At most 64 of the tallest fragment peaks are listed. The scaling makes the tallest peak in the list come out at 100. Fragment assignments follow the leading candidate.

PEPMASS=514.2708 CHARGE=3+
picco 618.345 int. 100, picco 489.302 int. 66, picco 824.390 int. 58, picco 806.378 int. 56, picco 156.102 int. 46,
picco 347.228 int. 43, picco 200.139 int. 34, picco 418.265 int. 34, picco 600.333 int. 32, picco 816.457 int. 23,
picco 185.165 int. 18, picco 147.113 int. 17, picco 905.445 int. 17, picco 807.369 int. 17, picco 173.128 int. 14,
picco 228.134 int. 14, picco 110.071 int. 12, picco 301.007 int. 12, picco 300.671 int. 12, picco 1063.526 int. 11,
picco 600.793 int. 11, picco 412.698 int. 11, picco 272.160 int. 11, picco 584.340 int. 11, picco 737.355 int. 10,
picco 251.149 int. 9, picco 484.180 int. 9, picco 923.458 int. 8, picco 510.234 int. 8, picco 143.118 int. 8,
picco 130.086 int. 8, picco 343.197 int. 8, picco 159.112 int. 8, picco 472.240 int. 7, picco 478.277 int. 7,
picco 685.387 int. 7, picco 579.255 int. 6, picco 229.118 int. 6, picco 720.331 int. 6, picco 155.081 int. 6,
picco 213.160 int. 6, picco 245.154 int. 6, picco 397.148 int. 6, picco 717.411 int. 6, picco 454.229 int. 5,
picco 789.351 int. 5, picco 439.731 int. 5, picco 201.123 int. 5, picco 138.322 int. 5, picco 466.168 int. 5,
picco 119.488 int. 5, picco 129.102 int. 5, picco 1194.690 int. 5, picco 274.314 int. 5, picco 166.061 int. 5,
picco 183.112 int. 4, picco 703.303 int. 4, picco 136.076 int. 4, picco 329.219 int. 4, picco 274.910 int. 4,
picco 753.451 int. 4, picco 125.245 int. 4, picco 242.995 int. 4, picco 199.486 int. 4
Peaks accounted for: 147.113 (y1+ +K), 347.228 (y2+ +K(+72.02)), 418.265 (y3+ +A), 489.302 (y4+ +A), 245.154 (y4++), 618.345 (y5+ +E), 717.411 (y6+ +V), 1063.526 (y10+), 600.793 (y11++ +H), 228.134 (b2+ +NI), 478.277 (b4+ +IH), 737.355 (b7+ +GSD), 824.390 (b8+ +S), 412.698 (b8++), 923.458 (b9+ +V), 129.102 (y1-H2O+), 130.086 (y1-NH3+), 329.219 (y2-H2O+), 201.123 (y3-NH3++), 600.333 (y5-H2O+), 300.671 (y5-H2O++), 720.331 (b7-NH3+), 806.378 (b8-H2O+), 807.369 (b8-NH3+), 905.445 (b9-H2O+), 200.139 (a2+), 229.118 (int(VE)), 251.149 (int(IH)), 272.160 (int(AK(+72.02))), 343.197 (int(AAK(+72.02))), 397.148 (int(HGSD)), 472.240 (int(EAAK(+72.02))), 110.071 (Imm-H)
Best candidate: NIIHGSDSVEAAK(+72.02)K (very likely, 90%)
Mods: lactylation on K13
Monoisotopic mass: 1539.7893 Da
Precursor error: +0.8 ppm
Share of listed intensity explained: 72%
Bond coverage: 10 of 13
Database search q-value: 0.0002
From protein: Nucleoside diphosphate kinase (LOC113205484, A0A6J1S7C4)
Location: 116-129
Residues whose order the peaks leave open: N1-I2, G5-D7

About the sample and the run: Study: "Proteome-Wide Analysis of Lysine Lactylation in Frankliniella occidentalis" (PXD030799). The biological material was derived from Frankliniella sp. BIOUG14947-G11. Sample conditions: material: whole insect; extract: anti-lactyllysine immunoaffinity enrichment. Cleaved with trypsin. The instrument in this experiment was Q Exactive HF; ions were fragmented by HCD.